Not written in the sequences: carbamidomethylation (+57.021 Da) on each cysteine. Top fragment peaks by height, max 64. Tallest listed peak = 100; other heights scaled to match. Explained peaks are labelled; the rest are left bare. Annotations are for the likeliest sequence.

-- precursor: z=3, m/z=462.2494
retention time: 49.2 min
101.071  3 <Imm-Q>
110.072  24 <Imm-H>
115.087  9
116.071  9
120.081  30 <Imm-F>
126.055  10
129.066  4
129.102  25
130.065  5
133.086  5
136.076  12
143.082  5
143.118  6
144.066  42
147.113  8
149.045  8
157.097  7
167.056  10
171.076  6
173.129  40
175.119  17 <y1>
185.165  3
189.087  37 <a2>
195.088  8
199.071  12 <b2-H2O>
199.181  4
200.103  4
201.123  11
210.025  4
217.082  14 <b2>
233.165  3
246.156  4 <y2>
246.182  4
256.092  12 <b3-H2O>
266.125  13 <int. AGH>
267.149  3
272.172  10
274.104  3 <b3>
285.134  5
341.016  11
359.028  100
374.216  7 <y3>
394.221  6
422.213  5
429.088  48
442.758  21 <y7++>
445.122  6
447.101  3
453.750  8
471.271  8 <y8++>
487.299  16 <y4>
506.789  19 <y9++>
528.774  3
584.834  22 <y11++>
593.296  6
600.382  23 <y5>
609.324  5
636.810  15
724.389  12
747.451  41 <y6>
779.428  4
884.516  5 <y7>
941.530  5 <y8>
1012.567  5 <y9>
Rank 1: DTGVAGHFLLQAR - 0.99
Modifications: none
Mass error: +0.3 ppm
Matched intensity: 40%
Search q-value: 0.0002
Organism: Felis catus
Measured neutral mass: 1383.726 Da
Residues the ladder does not order: D1-T2

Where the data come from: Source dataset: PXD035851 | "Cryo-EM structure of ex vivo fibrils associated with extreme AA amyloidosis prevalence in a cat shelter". The sample originates from Felis catus. Experimental condition: strain: domestic short hair; material: kidney; health: AA amyloidosis with renal failure; setting: animal shelter. The peptides result from digestion with trypsin. Mass spectrometer Q Exactive, fragmentation HCD.